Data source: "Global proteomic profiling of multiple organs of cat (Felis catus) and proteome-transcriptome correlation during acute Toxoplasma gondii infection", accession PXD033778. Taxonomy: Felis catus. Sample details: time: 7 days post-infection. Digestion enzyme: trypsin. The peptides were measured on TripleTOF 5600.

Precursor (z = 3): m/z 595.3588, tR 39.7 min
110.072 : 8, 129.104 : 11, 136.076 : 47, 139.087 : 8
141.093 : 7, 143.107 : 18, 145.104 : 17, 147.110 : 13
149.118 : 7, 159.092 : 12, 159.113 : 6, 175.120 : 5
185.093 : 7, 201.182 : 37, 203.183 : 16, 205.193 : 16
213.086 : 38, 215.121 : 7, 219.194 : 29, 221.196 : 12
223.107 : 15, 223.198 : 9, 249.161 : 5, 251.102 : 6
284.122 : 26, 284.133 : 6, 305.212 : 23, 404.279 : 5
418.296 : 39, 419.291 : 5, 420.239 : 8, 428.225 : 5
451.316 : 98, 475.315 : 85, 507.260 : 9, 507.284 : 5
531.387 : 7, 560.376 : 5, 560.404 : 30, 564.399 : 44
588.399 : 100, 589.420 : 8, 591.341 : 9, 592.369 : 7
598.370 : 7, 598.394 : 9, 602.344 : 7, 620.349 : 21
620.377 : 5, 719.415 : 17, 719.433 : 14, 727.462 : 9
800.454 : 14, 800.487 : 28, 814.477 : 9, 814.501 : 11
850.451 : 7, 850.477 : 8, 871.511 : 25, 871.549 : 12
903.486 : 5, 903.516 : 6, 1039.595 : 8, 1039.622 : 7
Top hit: [+304.2054]-LGIPDAVSYIK[+304.2054] - 0.90
Calculated monoisotopic mass: 1783.0705 Da | Share of listed intensity explained: 55% | Bond coverage: 8 of 10 | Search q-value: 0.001
Peak assignments:
mz,ion
136.076,Y immonium
185.093,PD-CO internal
213.086,PD internal
223.107,SY-CO internal
251.102,SY internal
284.122,PDA internal
305.212,intact tag
418.296,b1
451.316,y1
475.315,b2
560.404,a3
564.399,y2
588.399,b3
727.462,y3
814.501,y4
871.511,b6